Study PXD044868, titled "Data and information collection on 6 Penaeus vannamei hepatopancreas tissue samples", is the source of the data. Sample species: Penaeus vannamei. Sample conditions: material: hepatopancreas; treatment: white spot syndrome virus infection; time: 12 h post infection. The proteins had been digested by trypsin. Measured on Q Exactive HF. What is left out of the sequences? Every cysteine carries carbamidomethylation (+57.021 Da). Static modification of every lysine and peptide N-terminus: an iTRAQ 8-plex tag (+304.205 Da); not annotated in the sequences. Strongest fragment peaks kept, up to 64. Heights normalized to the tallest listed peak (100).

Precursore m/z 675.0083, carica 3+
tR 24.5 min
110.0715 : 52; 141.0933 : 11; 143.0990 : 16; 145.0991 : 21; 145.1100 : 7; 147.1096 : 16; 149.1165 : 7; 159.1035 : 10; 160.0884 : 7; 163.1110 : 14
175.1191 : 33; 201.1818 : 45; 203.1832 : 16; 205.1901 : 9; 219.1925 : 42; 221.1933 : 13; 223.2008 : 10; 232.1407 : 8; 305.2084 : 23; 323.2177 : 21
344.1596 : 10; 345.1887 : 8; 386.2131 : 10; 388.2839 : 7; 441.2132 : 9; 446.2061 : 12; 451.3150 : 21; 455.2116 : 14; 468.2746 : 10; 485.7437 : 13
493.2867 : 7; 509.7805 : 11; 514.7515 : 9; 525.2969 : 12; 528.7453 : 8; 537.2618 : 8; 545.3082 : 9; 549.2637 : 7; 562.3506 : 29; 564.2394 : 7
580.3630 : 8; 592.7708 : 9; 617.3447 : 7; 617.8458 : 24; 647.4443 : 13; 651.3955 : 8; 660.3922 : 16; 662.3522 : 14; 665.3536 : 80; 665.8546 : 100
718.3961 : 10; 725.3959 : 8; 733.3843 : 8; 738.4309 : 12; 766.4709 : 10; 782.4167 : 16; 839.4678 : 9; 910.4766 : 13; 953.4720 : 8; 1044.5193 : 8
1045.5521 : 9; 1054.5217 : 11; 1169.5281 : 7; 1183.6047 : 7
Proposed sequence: YGHSCFQTSAEK - 99%
PTMs: only the fixed ones
Bond coverage: 10 of 11
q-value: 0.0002
Protein's organism: Penaeus vannamei
Neutral mass: 2022.003 Da
Order taken from the database: S4-C5
Annotation:
  110.0715 immonium H
  446.2061 b5-H2O^2
  451.3150 y1
  455.2116 b5^2
  468.2746 b1
  525.2969 b2
  528.7453 b6^2
  562.3506 y2-H2O
  580.3630 y2
  592.7708 b7^2
  651.3955 y3
  662.3522 b3
  738.4309 y4
  839.4678 y5